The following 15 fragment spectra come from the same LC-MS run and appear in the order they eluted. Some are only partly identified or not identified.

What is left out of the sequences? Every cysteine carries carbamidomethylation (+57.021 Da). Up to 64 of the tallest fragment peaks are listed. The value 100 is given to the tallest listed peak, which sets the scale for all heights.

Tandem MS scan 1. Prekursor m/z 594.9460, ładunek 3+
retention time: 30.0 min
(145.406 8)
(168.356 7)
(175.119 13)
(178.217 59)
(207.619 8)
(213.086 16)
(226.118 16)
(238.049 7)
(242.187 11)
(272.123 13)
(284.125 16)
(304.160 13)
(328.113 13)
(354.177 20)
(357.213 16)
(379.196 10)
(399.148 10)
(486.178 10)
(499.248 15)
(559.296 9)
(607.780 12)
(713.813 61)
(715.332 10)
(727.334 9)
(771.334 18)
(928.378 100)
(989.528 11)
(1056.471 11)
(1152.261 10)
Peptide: IKDPDASKPED[-18.0106]WDER
How sure: 40%
Runners-up: IKDPDASKPEDWD[-18.0106]ER (confidence 40%); IKDPDASKPE[-18.0106]DWDER (confidence 5%)
Too few site-determining ions to place the modification firmly.
Protein: Calreticulin (CALR, P27797)
Peak labels for the leading candidate:
mz,ion
175.119,y1+ +R
304.160,y2+ +E
928.378,y7+
1056.471,y8+ +K
607.780,y10++ +AS
713.813,y12++ +PD
771.334,y13++ +D
242.187,b2+ +IK
357.213,b3+ +D
213.086,int DP
284.125,int PDA
328.113,int DPD
399.148,int DPDA
499.248,int PDASK

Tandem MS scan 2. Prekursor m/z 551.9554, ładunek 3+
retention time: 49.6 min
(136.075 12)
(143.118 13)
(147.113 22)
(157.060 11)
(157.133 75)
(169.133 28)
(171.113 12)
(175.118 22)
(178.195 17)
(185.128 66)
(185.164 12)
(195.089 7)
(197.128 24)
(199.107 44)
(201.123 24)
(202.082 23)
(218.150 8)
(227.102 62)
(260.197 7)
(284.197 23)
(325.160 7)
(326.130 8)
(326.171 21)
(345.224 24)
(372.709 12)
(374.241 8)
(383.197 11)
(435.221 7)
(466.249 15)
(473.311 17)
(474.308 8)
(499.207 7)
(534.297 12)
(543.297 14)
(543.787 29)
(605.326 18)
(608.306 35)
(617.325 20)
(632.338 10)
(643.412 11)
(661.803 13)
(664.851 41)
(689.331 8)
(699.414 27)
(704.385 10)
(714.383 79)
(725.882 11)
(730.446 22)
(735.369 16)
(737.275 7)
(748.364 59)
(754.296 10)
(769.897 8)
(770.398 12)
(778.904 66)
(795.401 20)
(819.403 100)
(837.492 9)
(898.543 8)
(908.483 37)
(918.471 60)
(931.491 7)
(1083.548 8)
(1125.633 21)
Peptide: PEVLEAVGDRQDGLR
How sure: 99%
Modifications: none; Calculated monoisotopic mass: 1652.8482 Da; Cleavages seen: 8 of 14; Protein: Pre-B-cell leukemia transcription factor-interacting protein 1 (PBXIP1, Q96AQ6)
Peak labels:
mz,ion
175.118,y1+ +R
345.224,y3+ +GL
372.709,y6++ +RQD
543.787,y10++
608.306,y11++ +E
664.851,y12++ +L
714.383,y13++ +V
778.904,y14++ +E
227.102,b2+ +PE
326.171,b3+ +V
769.897,y14-H2O++
770.398,y14-NH3++
199.107,a2+

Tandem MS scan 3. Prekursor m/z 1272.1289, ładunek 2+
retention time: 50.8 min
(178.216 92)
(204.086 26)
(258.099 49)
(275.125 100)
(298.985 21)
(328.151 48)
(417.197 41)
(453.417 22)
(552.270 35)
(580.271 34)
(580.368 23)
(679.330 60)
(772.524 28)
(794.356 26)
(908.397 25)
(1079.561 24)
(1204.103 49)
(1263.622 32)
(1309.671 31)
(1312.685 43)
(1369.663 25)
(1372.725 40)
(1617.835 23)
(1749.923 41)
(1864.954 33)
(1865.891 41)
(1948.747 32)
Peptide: HHAAYVN[+0.9840]NLNVTEEKYQEALAK
How sure: 85%
Modifications: deamidation on N7; Calculated monoisotopic mass: 2542.2452 Da; Cleavages seen: 8 of 21; Protein: Superoxide dismutase [Mn], mitochondrial (SOD2, P04179)
Peak labels:
mz,ion
1079.561,y9+
1309.671,y11+ +TE
1749.923,y15+
1864.954,y16+ +N[+0.9840]
275.125,b2+ +HH
417.197,b4+ +AA
580.271,b5+ +Y
679.330,b6+ +V
794.356,b7+ +N[+0.9840]
908.397,b8+ +N
1617.835,y14-H2O+
328.151,b3-H2O+
552.270,a5+
1263.622,precursor-NH3++

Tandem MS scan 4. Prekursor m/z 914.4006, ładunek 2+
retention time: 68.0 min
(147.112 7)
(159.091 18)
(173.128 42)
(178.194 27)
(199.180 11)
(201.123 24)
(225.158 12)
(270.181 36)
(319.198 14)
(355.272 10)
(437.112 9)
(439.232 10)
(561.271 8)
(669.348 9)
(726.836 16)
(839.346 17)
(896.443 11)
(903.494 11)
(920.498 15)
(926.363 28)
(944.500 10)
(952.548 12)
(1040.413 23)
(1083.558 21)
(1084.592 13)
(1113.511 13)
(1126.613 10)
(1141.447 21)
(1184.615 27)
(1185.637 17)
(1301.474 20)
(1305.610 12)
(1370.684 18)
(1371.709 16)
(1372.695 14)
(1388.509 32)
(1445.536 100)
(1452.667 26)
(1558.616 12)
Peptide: VGLIGSCTNSSYED[-18.0106]MGR
How sure: 55%
Runners-up: VGLIGSCTNSS[-18.0106]YEDMGR (confidence 20%); VGLIGSCTNSSYE[-18.0106]DMGR (confidence 5%)
Too few site-determining ions to place the modification firmly.
Protein: Aconitate hydratase, mitochondrial (ACO2, Q99798)
Peak labels for the leading candidate:
mz,ion
839.346,y7+
926.363,y8+ +S
1040.413,y9+ +N
1141.447,y10+ +T
1301.474,y11+ +C
1388.509,y12+ +S
1445.536,y13+ +G
1558.616,y14+ +I
270.181,b3+ +VGL
669.348,b7-H2O+

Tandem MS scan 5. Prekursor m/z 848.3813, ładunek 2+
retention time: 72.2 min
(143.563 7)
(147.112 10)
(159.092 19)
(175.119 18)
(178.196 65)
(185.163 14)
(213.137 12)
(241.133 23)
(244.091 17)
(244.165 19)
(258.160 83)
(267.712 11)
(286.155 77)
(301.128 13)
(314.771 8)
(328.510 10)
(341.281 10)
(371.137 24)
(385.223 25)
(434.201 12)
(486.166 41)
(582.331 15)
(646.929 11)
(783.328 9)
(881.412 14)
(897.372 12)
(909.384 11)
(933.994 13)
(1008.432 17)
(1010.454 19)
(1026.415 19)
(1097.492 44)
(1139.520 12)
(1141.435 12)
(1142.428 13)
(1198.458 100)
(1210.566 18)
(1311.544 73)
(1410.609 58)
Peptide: WVVIGDENYGEGS[+27.9949]SR
How sure: 45%
Runners-up: WVVIGDENYGEGSS[+27.9949]R (confidence 45%)
Too few site-determining ions to place the modification firmly.
Protein: Aconitate hydratase, mitochondrial (ACO2, Q99798)
Peak labels for the leading candidate:
mz,ion
175.119,y1+ +R
434.201,y4+ +GS[+27.9949]S
783.328,y7+ +YGE
897.372,y8+ +N
1026.415,y9+ +E
1141.435,y10+ +D
1198.458,y11+ +G
1311.544,y12+ +I
1410.609,y13+ +V
286.155,b2+ +WV
385.223,b3+ +V
258.160,a2+
244.091,int EN
159.092,W immonium

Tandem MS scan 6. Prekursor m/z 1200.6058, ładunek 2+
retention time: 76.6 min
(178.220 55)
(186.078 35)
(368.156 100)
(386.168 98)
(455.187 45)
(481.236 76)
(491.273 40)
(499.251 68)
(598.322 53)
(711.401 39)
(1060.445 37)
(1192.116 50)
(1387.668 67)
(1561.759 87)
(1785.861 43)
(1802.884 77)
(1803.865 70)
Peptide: EQQIVIQSSGGLSKD[-18.0106]DIENMVK
How sure: 15%
Runners-up: EQQIVIQSSGGLSKDD[-18.0106]IENMVK (confidence 15%); EQQIVIQSSGGLS[-18.0106]KDDIENMVK (confidence 5%)
Too few site-determining ions to place the modification firmly.
Peak labels for the leading candidate:
mz,ion
491.273,y4+
1387.668,y13+
1561.759,y15+ +SS
1802.884,y17+ +IQ
386.168,b3+ +EQQ
499.251,b4+ +I
598.322,b5+ +V
711.401,b6+ +I
1785.861,y17-NH3+
368.156,b3-H2O+
481.236,b4-H2O+
1192.116,precursor-NH3++

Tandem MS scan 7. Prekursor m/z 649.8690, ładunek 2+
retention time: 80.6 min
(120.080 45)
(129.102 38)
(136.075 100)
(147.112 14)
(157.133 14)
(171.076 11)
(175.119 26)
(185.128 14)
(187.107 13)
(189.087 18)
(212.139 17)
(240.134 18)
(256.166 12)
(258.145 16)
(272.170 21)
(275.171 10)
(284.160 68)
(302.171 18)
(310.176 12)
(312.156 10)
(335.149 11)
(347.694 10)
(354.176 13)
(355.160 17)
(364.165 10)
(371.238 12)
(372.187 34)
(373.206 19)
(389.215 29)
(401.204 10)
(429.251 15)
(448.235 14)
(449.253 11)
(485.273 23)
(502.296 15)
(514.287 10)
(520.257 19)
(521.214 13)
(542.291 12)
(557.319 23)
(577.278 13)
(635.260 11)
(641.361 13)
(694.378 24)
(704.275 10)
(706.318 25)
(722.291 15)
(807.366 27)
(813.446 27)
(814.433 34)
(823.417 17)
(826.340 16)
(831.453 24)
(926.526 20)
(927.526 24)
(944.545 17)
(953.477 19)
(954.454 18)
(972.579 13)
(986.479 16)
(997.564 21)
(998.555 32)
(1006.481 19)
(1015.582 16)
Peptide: TSIAID[-18.0106]TIINQK
How sure: 60%
Runners-up: TSIAIDT[-18.0106]IINQK (confidence 25%)
Too few site-determining ions to place the modification firmly.
Protein: ATP synthase F(1) complex subunit alpha, mitochondrial (ATP5F1A, P25705)
Peak labels for the leading candidate:
mz,ion
147.112,y1+ +K
275.171,y2+ +Q
389.215,y3+ +N
502.296,y4+ +I
813.446,y7+ +D[-18.0106]TI
926.526,y8+ +I
997.564,y9+ +A
189.087,b2+ +TS
302.171,b3+ +I
373.206,b4+ +A
129.102,y1-H2O+
258.145,y2-NH3+
372.187,y3-NH3+
485.273,y4-NH3+
171.076,b2-H2O+
284.160,b3-H2O+
641.361,precursor-NH3++
312.156,int ID[-18.0106]T
927.526,y8+ isotope

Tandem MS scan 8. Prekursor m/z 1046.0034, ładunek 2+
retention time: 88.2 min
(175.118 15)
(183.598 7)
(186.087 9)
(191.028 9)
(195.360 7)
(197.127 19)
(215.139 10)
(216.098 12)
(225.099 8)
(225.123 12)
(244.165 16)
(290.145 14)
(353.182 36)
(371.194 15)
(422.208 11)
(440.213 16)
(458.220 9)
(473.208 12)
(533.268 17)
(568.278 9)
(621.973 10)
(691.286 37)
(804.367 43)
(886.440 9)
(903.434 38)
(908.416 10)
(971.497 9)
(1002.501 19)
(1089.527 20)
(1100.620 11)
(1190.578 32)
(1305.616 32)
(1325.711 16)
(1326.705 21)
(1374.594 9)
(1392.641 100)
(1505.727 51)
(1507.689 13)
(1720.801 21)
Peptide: ELQSQISDTSVVLSMD[-18.0106]NSR
How sure: 65%
Runners-up: ELQSQISDTSVVLSMDNS[-18.0106]R (confidence 20%)
Too few site-determining ions to place the modification firmly.
Peak labels for the leading candidate:
mz,ion
175.118,y1+ +R
473.208,y4+ +D[-18.0106]NS
691.286,y6+ +SM
804.367,y7+ +L
903.434,y8+ +V
1002.501,y9+ +V
1190.578,y11+ +TS
1305.616,y12+ +D
1392.641,y13+ +S
1505.727,y14+ +I
1720.801,y16+ +SQ
371.194,b3+ +ELQ
458.220,b4+ +S
1089.527,b10+
225.123,b2-H2O+
353.182,b3-H2O+
440.213,b4-H2O+
568.278,b5-H2O+
215.139,a2+
216.098,int QS

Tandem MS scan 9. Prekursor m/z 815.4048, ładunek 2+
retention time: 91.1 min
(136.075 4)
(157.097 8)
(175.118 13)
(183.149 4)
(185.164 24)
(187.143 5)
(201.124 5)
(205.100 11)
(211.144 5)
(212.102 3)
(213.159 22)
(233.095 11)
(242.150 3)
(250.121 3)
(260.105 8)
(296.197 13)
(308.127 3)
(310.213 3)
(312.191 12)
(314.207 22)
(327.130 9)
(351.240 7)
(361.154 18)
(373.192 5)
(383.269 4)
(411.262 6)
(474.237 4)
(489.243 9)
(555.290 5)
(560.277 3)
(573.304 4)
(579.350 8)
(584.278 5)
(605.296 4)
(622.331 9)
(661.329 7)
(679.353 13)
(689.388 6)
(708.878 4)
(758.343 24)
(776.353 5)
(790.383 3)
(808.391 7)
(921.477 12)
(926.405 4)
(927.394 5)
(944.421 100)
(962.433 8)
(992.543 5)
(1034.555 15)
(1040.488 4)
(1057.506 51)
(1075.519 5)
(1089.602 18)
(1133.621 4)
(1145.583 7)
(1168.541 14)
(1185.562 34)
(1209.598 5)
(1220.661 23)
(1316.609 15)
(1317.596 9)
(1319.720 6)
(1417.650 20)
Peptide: unassigned

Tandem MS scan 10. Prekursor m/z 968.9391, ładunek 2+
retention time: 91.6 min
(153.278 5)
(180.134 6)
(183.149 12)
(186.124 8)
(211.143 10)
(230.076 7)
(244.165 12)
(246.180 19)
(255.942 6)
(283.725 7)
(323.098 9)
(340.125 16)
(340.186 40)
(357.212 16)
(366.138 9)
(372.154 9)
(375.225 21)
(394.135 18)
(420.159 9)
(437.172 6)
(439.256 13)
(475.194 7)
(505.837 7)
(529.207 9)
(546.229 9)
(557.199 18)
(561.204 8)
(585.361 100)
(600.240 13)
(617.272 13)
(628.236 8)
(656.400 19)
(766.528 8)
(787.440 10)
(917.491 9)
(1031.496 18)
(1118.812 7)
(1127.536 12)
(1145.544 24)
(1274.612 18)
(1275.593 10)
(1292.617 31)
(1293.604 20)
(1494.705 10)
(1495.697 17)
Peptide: no peptide assigned

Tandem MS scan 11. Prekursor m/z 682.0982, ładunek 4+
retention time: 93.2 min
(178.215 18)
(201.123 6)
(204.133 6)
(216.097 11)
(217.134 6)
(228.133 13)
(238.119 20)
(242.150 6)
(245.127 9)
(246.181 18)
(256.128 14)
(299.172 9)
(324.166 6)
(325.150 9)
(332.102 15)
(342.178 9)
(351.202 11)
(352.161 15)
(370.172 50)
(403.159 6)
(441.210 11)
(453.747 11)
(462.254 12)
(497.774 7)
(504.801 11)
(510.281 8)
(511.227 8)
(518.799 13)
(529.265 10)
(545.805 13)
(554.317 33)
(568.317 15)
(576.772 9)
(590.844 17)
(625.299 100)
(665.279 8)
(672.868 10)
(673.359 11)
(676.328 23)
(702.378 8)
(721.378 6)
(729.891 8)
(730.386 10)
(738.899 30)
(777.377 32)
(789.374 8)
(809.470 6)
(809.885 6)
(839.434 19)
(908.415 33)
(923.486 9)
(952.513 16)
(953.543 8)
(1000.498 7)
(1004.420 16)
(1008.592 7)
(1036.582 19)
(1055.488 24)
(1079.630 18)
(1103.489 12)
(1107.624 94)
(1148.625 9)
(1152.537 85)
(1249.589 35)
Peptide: RKPADLQNLAPGTNPPFMTFD[-18.0106]GEVK
How sure: 75%
Runners-up: RKPADLQNLAPGTNPPFMTFDGE[-18.0106]VK (confidence 10%)
Too few site-determining ions to place the modification firmly.
Protein: Chloride intracellular channel protein 6 (CLIC6, Q96NY7)
Peak labels for the leading candidate:
mz,ion
246.181,y2+ +VK
529.265,y5+ +D[-18.0106]GE
676.328,y6+ +F
777.377,y7+ +T
908.415,y8+ +M
1055.488,y9+ +F
1152.537,y10+ +P
576.772,y10++
1249.589,y11+ +P
625.299,y11++
809.885,y15++
568.317,b5+
809.470,b7+ +LQ
462.254,b8++ +N
1036.582,b9+ +L
518.799,b9++
1107.624,b10+ +A
554.317,b10++
738.899,b14++
256.128,y5-H2O++
453.747,b8-NH3++
510.281,b9-NH3++
545.805,b10-NH3++
672.868,b13-H2O++
673.359,b13-NH3++
729.891,b14-H2O++
730.386,b14-NH3++
1008.592,a9+
1079.630,a10+
216.097,int TN
217.134,int PF-CO
228.133,int NL
242.150,int LQ
245.127,int PF
299.172,int NLA
342.178,int PPF
370.172,int PGTN
403.159,int TFD[-18.0106]G

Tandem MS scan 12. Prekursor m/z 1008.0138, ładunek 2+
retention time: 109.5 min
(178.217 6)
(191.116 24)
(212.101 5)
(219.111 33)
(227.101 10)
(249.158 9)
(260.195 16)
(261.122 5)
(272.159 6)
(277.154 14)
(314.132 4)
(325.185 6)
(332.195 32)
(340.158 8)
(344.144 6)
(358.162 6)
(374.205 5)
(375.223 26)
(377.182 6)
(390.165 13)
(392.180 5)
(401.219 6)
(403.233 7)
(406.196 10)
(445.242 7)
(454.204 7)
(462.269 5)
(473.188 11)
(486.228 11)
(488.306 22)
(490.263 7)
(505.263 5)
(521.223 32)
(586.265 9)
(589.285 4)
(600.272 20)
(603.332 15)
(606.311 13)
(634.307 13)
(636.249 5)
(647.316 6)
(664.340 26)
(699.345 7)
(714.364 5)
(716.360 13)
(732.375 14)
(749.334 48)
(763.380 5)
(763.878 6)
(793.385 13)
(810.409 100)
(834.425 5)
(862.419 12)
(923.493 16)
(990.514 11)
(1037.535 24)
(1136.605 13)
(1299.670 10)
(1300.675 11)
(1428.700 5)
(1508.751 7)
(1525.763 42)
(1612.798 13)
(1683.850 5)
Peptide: AFLASPEYVNLPINGNGKQ[-17.0265]
How sure: 55%
Runners-up: AFLASPEYVNLPINGN[-17.0265]GKQ (confidence 15%)
Too few site-determining ions to place the modification firmly.
Peak labels for the leading candidate:
mz,ion
486.228,y5+
600.272,y6+ +N
810.409,y8+ +PI
923.493,y9+ +L
1037.535,y10+ +N
1136.605,y11+ +V
1299.670,y12+ +Y
1428.700,y13+ +E
1525.763,y14+ +P
763.380,y14++
1612.798,y15+ +S
1683.850,y16+ +A
219.111,b2+ +AF
332.195,b3+ +L
403.233,b4+ +A
490.263,b5+ +S
716.360,b7+ +PE
793.385,y8-NH3+
1508.751,y14-NH3+
191.116,a2+
462.269,a5+
227.101,int PE
272.159,int LAS
314.132,int SPE
325.185,int NLP
377.182,int YVN
390.165,int PEY
392.180,int EYV
763.878,y14++ isotope
1300.675,y12+ isotope

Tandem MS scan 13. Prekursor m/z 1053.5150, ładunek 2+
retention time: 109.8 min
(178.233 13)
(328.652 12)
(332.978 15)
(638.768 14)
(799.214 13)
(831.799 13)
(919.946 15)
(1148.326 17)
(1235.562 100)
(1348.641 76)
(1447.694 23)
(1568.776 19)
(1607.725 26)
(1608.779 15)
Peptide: unassigned

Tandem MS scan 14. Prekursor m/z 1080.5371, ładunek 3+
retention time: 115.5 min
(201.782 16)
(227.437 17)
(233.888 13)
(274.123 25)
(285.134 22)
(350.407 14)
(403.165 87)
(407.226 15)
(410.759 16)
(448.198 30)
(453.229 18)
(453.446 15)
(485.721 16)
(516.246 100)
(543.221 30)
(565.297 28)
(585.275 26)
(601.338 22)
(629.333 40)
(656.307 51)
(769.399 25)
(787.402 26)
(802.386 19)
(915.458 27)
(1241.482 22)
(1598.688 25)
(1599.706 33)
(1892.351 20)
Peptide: CLIEILASRTNEQM[+15.9949]HQLVAAYKDAYER isolated at M+1
How sure: 60%
Peak labels:
mz,ion
274.123,b2+ +CL
516.246,b4+ +IE
629.333,b5+ +I
601.338,a5+

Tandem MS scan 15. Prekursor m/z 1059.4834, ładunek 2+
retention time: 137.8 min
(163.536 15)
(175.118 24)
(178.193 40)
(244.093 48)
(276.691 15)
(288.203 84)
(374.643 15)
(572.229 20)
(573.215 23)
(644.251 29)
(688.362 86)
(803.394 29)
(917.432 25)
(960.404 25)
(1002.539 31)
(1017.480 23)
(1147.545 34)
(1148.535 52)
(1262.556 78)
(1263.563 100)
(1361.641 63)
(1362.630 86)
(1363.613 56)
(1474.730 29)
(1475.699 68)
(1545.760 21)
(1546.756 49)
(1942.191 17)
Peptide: DQQ[+0.9840]EAALVDMVNDGVEDLR
How sure: 35%
Peak labels:
mz,ion
175.118,y1+ +R
288.203,y2+ +L
688.362,y6+
803.394,y7+ +D
917.432,y8+ +N
1147.545,y10+ +MV
1262.556,y11+ +D
1361.641,y12+ +V
1474.730,y13+ +L
1545.760,y14+ +A
244.093,b2+ +DQ
573.215,b5+ +Q[+0.9840]EA
644.251,b6+ +A
1263.563,y11+ isotope

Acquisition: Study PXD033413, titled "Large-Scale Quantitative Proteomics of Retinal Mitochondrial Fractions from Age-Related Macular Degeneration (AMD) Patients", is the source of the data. The sample under study is from Homo sapiens. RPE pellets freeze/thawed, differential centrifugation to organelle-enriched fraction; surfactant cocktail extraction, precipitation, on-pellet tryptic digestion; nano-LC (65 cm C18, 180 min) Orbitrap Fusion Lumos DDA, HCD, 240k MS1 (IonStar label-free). enzyme=trypsin. The mass spectrometer used for acquisition was Orbitrap Fusion Lumos.